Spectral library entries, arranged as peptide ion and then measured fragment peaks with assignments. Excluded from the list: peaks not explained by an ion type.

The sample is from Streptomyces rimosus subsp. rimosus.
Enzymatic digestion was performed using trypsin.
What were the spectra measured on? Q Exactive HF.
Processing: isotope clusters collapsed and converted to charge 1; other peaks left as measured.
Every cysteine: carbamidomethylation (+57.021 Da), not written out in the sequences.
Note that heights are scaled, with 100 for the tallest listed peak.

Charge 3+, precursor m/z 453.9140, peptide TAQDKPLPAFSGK
101.0717	29	imm. Q
120.0814	16	imm. F
129.1028	54	y1-H2O
130.0868	23	y1-NH3
141.1026	9	internal-PA-CO
145.0976	75	a2
147.1133	23	y1
155.0820	10	b2-H2O
169.0976	14	internal-PA
173.0927	29	b2
183.1500	8	internal-PL-CO
186.1246	5	y2-H2O
204.1351	16	y2
211.1449	5	internal-PL
244.0937	6	internal-QD
244.1294	5	internal-DK
316.1667	6	internal-PAF
403.1971	6	internal-PAFS
420.2253	4	y4-H2O
438.2367	23	y4
509.2751	20	y5
585.3226	5	y11-H2O++
588.3152	6	y6-H2O
606.3260	100	y6
816.4639	35	y8
944.5573	7	y9
1170.6219	16	y11-NH3
Conf.: confident

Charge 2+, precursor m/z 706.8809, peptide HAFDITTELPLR
102.0556	4	imm. E
110.0719	100	imm. H
120.0813	6	imm. F
175.1194	20	y1
181.1091	21	a2
209.1038	48	b2
338.1615	12	b3-H2O
356.1729	5	b3
368.2293	5	y3-NH3
385.2567	4	y3
471.1990	8	b4
498.3407	8	y4
556.2872	3	a5
584.2839	4	b5
829.4788	14	y7
942.5623	15	y8
1057.5905	16	y9
1204.6595	45	y10
1275.6956	24	y11
Conf.: confident